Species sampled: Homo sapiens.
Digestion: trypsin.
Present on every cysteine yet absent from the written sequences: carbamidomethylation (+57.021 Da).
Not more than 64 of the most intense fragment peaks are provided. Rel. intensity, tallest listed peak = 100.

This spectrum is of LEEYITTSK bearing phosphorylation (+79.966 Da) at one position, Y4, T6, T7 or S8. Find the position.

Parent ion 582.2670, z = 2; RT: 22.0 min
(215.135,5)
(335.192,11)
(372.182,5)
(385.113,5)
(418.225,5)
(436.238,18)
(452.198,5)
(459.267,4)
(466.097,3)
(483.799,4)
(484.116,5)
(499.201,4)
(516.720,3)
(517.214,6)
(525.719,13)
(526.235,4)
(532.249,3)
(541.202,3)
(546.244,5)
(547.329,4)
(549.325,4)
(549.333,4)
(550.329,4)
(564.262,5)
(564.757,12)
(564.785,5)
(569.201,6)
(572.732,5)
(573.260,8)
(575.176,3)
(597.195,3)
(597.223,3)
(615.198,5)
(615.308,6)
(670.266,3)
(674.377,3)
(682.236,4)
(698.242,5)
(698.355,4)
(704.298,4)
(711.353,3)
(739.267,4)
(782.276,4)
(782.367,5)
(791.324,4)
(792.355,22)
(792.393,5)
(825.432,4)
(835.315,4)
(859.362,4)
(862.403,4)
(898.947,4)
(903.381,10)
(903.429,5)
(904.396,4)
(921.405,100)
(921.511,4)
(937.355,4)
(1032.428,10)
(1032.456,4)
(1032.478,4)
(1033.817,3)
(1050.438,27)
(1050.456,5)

Agreement with y4 at 436.238, y5 at 549.325 and b4 at 615.198 is found for Y4 but not for T6. There is a fit between y3 at 335.192, y4 at 436.238 and b4 at 615.198 and Y4, and none between y3 at 335.192, y4 at 436.238 and b4 at 615.198 and T7. Ion evidence (y3 at 335.192, y4 at 436.238 and b4 at 615.198) fits Y4, not S8. Site = Y4; peptide = LEEY(ph)ITTSK.

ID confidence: 0.99
Labelled peaks:
  215.135 a2
  335.192 y3
  372.182 b3
  418.225 y4-H2O
  436.238 y4
  452.198 y7-H2O++
  516.720 y8-H2O++
  517.214 y8-NH3++
  525.719 y8++
  549.325 y5
  573.260 precursor-H2O++
  597.195 b4-H2O
  615.198 b4
  792.355 y6
  903.381 y7-H2O
  921.405 y7
  1032.428 y8-H2O
  1050.438 y8